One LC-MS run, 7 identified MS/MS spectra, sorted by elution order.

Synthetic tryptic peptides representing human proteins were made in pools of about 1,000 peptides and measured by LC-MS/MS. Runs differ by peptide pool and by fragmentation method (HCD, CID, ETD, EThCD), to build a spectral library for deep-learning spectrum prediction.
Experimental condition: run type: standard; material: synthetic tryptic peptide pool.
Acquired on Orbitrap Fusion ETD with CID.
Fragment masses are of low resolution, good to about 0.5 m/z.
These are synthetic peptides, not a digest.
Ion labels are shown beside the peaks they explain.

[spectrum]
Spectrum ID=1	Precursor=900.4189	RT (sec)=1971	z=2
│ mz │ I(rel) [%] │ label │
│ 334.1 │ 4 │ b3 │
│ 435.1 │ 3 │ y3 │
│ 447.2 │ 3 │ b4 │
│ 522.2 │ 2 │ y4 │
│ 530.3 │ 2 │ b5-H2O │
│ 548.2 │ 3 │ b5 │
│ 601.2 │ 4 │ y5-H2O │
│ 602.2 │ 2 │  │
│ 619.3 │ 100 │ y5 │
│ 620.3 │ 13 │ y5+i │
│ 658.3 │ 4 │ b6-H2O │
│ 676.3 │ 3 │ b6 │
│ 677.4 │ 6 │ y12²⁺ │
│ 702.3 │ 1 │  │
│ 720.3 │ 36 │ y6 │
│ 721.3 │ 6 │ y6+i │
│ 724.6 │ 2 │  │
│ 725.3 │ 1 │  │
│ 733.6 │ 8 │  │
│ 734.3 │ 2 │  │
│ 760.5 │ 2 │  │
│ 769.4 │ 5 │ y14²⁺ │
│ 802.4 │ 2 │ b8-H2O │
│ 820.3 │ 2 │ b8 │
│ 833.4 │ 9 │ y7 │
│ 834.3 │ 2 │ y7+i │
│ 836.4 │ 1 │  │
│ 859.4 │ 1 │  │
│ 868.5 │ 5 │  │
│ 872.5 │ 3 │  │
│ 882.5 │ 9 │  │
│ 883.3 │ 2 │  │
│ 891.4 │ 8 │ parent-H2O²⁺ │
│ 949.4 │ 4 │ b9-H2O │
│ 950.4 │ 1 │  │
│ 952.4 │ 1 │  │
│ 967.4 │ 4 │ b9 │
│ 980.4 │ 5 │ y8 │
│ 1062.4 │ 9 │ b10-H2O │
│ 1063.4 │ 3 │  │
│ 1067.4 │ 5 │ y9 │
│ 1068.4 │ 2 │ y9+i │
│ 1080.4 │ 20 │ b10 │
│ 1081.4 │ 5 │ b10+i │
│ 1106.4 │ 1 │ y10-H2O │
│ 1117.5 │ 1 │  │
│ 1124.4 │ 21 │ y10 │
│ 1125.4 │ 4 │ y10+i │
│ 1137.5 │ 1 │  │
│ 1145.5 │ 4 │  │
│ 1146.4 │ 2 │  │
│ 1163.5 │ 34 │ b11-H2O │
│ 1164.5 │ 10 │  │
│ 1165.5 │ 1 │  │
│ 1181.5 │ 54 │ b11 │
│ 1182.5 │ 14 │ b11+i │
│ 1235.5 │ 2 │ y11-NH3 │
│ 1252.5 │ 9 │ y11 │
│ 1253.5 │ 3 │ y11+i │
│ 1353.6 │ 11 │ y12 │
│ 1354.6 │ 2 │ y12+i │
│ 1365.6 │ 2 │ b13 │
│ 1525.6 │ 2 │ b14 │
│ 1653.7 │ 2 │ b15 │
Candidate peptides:
- DFALTQGSM(ox)ITPSC(cam)QK, probability 0.99
Mass error: +0.2 ppm

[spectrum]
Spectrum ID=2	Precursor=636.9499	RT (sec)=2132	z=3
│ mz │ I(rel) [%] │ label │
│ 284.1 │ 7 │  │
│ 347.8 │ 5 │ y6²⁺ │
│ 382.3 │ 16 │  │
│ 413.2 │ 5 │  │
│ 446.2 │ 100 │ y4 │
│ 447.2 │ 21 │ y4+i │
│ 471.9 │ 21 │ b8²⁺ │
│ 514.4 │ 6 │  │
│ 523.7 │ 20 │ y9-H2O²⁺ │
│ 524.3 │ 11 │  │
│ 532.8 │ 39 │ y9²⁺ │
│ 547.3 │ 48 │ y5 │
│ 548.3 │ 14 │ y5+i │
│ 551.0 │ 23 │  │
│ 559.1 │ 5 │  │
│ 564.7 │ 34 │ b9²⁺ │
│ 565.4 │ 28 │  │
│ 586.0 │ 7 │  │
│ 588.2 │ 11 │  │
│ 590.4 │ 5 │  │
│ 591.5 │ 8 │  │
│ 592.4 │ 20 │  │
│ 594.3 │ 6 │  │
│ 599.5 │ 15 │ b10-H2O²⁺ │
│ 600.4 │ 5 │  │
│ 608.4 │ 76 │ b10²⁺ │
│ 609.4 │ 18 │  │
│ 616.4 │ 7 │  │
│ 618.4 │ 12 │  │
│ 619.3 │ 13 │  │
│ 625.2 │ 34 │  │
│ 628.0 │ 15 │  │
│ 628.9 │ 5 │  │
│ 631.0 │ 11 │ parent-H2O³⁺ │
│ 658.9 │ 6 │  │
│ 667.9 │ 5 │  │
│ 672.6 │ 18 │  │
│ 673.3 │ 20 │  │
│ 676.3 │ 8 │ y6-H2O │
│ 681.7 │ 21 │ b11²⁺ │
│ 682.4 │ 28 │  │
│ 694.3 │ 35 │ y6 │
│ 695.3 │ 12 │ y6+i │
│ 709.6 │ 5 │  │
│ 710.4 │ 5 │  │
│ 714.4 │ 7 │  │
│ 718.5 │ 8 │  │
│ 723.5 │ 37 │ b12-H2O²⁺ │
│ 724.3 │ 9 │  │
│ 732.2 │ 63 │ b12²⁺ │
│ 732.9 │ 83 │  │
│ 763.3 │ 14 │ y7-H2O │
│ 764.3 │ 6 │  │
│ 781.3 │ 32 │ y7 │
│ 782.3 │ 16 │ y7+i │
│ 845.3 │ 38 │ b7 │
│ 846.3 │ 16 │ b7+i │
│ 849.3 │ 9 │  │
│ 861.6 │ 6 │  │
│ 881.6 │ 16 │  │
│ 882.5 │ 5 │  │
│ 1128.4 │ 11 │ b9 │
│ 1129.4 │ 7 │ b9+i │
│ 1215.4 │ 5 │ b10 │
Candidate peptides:
- TC(cam)DHPYAPWSFTPSSR, probability 0.90
Mass error: +0.9 ppm

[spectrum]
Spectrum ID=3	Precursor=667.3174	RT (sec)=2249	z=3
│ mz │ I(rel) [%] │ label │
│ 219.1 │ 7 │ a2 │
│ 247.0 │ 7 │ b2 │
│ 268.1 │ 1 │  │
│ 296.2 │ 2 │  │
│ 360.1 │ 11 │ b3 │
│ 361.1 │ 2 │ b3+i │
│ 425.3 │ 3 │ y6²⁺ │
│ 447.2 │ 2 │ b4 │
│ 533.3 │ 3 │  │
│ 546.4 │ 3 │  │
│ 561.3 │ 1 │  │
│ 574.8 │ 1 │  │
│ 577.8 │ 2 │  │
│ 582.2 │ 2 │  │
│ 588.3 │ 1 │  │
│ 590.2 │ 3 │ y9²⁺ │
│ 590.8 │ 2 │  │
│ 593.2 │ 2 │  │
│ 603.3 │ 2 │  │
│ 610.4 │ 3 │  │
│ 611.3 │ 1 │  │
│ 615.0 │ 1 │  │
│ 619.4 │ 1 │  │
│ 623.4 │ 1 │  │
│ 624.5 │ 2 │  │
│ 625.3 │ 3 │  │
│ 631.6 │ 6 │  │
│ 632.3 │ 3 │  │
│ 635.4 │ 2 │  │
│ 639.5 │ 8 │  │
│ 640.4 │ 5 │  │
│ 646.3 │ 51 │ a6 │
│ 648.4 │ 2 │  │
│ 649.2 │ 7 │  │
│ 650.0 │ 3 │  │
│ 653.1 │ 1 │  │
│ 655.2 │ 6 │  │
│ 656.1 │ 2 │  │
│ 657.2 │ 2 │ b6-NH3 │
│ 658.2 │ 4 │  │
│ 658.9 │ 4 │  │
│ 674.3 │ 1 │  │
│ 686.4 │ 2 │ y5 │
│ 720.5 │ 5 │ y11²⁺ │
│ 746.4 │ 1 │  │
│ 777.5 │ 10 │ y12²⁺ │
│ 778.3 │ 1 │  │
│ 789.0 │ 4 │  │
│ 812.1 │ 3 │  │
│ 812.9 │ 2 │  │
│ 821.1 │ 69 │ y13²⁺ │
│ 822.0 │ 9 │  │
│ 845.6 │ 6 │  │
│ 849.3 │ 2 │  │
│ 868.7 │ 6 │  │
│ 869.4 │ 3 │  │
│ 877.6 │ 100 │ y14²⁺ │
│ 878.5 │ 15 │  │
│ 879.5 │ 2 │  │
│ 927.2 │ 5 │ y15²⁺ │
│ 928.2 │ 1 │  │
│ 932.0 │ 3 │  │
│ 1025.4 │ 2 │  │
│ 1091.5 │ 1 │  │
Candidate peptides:
- M(ox)VISNIFNTDYHM(ox)NLR, probability 0.98
Mass error: +0.6 ppm

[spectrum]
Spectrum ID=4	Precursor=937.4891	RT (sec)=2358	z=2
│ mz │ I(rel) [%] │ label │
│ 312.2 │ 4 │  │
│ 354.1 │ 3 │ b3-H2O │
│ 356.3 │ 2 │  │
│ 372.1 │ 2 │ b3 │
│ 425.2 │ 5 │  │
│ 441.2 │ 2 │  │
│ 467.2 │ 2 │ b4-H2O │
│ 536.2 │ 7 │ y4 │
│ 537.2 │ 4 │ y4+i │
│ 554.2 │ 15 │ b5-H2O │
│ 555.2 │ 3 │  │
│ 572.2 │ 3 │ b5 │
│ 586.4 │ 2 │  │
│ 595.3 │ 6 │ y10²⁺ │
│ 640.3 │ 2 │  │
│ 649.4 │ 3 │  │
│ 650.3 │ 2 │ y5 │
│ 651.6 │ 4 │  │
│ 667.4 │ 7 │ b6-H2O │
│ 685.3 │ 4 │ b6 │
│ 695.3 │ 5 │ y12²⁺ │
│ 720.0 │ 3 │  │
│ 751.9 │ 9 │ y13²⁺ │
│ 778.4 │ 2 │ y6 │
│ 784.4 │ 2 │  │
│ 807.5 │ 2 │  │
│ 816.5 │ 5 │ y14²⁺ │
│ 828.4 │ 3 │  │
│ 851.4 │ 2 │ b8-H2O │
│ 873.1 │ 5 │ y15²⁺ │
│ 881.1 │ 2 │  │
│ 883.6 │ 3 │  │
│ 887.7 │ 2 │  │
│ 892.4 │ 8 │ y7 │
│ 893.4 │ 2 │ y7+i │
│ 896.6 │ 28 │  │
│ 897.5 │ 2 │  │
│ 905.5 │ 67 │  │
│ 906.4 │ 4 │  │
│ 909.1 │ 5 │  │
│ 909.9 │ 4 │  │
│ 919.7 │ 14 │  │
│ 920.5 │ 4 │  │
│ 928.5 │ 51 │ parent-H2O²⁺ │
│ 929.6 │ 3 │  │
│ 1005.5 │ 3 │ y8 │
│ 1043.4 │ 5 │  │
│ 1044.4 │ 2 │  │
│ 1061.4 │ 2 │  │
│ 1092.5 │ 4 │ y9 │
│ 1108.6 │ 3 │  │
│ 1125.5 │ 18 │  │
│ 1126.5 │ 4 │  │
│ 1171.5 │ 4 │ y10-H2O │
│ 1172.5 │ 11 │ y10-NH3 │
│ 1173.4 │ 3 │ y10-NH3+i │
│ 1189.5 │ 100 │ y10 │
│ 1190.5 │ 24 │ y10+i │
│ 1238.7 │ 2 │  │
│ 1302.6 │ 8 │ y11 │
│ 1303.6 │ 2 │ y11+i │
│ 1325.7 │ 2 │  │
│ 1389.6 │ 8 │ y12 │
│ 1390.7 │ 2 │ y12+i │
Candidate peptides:
- ELELSLPSLNQNM(ox)NKK, probability 0.99
Mass error: +1.1 ppm

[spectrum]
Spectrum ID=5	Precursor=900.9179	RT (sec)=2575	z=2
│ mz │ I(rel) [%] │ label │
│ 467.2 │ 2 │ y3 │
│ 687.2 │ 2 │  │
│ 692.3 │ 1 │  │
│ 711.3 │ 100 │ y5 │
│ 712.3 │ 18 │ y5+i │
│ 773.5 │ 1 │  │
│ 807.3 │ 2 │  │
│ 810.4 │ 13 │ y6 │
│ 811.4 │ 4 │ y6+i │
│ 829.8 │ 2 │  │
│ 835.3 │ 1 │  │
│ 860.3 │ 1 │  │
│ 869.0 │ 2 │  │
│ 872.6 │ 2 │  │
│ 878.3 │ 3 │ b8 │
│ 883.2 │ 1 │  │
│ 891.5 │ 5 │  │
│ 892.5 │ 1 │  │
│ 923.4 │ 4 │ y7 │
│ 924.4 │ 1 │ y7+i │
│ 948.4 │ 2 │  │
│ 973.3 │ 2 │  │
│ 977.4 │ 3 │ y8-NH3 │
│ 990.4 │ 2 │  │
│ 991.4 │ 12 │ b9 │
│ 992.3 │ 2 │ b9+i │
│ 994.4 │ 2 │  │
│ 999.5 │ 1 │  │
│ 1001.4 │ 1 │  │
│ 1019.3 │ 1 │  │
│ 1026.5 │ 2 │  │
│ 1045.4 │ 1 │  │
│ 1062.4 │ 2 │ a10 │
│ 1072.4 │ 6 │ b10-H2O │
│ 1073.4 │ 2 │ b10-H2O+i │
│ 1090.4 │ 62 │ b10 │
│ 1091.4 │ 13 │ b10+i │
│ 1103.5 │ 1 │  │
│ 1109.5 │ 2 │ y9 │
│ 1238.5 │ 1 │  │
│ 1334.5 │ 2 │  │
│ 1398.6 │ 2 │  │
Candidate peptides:
- AALM(ox)C(cam)EDALVPFYER, probability 0.99
Mass error: -0.6 ppm

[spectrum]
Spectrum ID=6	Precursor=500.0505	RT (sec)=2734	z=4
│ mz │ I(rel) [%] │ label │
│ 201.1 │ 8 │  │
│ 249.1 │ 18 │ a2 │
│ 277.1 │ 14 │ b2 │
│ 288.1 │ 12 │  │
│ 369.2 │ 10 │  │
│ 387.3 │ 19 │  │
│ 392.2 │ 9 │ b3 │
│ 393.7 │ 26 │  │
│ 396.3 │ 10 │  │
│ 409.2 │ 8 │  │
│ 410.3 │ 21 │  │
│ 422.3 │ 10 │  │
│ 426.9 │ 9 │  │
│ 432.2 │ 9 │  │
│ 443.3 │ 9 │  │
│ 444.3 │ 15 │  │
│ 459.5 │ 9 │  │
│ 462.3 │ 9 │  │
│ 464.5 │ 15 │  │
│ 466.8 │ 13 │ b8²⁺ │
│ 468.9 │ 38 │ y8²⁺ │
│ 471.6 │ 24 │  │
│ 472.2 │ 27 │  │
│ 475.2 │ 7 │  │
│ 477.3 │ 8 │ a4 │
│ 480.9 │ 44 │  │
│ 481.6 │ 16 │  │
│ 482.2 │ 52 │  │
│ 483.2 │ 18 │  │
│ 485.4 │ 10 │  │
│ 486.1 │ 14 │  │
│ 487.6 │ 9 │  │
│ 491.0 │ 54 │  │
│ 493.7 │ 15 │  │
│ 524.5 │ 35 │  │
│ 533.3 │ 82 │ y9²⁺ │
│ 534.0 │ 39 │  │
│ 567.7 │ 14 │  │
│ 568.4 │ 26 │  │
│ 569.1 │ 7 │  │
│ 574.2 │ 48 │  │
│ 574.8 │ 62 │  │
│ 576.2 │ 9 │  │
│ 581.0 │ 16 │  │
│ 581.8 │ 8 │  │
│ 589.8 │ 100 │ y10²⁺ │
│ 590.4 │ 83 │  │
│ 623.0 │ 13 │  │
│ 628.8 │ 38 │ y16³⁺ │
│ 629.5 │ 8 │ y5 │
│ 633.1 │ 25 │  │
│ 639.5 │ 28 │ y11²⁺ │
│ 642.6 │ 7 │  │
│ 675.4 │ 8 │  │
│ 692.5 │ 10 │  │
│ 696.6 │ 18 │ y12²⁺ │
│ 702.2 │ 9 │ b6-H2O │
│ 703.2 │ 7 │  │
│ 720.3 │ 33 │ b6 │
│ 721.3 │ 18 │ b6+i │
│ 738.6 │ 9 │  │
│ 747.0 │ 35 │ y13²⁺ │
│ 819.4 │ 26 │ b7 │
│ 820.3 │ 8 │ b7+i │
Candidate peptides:
- IYDITNVLEGIHLIKKK, probability 0.99
Mass error: +0.4 ppm

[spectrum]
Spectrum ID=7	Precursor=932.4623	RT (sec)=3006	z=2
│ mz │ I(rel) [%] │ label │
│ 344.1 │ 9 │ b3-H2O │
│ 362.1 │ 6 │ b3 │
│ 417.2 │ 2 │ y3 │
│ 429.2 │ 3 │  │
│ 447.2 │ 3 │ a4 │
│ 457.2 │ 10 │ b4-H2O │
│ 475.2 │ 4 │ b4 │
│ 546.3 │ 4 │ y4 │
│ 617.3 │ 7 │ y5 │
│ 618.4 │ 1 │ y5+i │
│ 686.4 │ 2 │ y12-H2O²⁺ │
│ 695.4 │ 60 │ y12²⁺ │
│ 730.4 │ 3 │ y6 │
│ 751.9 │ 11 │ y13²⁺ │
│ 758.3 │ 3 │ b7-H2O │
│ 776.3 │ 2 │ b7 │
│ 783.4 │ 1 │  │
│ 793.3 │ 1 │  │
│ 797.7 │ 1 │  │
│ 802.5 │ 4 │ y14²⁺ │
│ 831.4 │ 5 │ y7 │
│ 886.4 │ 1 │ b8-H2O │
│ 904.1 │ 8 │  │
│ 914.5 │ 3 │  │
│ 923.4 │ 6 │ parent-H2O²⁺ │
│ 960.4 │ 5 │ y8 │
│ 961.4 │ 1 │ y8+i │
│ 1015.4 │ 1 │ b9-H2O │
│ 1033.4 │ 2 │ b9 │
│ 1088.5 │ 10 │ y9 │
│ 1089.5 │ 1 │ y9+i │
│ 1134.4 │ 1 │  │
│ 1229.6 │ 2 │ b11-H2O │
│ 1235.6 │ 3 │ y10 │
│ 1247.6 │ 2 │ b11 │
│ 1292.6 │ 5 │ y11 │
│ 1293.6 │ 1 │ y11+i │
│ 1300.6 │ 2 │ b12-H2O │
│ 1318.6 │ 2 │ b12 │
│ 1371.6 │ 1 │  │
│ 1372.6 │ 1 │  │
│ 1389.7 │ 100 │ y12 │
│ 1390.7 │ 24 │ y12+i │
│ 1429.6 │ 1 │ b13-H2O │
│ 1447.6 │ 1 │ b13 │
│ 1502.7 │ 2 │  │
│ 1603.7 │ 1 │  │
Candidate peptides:
- METLPGFQETLAEELR, probability 0.99
Mass error: +0.9 ppm